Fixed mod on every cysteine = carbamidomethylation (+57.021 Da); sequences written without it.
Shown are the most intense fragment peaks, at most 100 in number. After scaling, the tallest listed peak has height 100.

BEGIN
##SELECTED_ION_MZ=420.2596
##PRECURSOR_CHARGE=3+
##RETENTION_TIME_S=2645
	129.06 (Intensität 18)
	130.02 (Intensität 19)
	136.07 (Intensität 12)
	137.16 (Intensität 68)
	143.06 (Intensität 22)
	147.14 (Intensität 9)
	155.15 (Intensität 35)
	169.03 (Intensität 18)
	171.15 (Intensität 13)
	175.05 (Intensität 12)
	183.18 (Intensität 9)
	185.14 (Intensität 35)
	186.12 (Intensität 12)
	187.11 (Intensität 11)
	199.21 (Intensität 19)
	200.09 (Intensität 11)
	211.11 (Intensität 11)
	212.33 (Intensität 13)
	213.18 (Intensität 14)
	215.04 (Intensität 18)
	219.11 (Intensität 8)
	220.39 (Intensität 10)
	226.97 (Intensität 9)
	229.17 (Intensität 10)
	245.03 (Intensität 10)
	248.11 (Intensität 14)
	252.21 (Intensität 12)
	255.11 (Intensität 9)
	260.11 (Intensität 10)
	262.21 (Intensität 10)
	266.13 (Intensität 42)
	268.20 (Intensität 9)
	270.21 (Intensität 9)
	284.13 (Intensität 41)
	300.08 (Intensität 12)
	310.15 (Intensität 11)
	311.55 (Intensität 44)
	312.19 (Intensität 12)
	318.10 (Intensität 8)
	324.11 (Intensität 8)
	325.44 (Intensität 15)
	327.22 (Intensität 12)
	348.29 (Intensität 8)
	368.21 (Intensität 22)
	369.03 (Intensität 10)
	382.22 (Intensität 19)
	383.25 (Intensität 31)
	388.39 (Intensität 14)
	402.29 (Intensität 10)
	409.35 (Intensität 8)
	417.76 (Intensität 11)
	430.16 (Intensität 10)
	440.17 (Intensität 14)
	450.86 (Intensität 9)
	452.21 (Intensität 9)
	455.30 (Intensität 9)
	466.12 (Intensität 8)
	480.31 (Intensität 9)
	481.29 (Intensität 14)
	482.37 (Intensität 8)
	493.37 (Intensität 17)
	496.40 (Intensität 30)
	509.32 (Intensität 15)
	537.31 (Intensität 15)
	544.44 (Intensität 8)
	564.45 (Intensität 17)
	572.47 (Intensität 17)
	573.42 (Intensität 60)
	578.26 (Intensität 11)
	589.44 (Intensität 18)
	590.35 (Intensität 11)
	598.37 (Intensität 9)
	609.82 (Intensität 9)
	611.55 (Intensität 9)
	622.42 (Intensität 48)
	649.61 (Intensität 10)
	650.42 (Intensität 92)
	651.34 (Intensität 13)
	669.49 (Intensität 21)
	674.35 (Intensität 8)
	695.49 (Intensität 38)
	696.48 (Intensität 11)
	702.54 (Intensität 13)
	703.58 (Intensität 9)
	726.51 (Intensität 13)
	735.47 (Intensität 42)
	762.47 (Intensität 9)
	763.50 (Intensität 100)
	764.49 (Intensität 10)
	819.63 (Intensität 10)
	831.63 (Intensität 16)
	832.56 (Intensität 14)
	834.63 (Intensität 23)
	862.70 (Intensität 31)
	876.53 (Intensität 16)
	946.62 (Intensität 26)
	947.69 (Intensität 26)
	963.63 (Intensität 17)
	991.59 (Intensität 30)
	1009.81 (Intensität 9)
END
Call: ICR[Label:13C(6)15N(4)]PLLIVEK[Label:13C(6)15N(2)]
Reliability: near certain, 99%
Theoretical neutral mass: 1257.7598 Da
Share of listed intensity explained: 31%
Protein's organism: Homo sapiens
Measured neutral mass: 1257.757 Da
Residues the ladder does not order: none
Fragment matches:
- y_1, 155.15
- y_2, 284.13
- y_3, 383.25
- y_4, 496.40
- y_7, 819.63
- y_8++, 493.37
- y_9++, 573.42
- b_3, 440.17
- b_4, 537.31
- b_5, 650.42
- b_6, 763.50
- b_6++, 382.22
- b_7, 876.53
- y_1-H2O, 137.16
- b_5 iso1, 651.34
- b_6 iso1, 764.49

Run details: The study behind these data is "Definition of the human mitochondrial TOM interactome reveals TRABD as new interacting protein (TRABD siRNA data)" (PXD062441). Species: Homo sapiens. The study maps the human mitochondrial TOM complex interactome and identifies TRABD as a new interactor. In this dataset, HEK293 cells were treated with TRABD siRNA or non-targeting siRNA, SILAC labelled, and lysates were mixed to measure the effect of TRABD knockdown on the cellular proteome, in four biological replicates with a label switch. Conditions of this sample: strain: HEK293 Flp-In T-REx; material: whole cell lysate; medium: SILAC DMEM high glucose with 10% dialyzed FBS; time: 72 h after siRNA transfection; silac mix: TRABD siRNA versus non-targeting siRNA. Proteolysis was carried out with trypsin. MS/MS on Orbitrap Ascend, fragmentation by HCD. Fragments were measured at unit resolution, so match them within 0.5 m/z.